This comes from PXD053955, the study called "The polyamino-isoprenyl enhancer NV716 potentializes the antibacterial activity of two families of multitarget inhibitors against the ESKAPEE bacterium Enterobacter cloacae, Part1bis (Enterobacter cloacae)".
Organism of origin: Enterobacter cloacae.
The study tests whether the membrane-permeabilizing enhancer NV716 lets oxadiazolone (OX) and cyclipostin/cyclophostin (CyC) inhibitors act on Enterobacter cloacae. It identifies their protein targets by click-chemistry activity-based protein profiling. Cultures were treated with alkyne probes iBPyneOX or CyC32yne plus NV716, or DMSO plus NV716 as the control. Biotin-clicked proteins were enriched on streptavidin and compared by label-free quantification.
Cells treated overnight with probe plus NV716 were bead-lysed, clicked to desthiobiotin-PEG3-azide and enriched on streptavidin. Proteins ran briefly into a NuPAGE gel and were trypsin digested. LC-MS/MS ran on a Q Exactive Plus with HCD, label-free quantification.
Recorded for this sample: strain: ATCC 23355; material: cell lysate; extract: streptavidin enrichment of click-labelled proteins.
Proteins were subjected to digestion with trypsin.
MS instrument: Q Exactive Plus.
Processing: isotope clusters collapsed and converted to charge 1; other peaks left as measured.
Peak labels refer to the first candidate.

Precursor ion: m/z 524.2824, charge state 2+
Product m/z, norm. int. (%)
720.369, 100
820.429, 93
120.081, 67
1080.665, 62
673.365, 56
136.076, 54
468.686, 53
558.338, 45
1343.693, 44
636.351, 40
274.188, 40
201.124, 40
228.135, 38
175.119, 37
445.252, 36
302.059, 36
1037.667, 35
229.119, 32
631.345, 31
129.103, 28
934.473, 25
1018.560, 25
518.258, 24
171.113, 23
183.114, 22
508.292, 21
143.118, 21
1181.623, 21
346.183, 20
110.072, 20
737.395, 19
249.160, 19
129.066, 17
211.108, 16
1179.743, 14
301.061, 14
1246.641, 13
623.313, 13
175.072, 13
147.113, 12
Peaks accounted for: 175.119: y1, 346.183: y3, 445.252: y4, 558.338: y5, 673.365: y6, 820.429: y7, 934.473: y8, 228.135: b2, 211.108: b2-NH3, 120.081: immonium F
Suggested sequence: LNFDLVNGR
Estimated confidence: 99%
Molecular formula: C46H74N14O14 | Intensity explained: 32% | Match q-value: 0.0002 | Taxon: Enterobacter cloacae | Neutral mass: 1046.550 Da | Order not shown by the fragments: N7-G8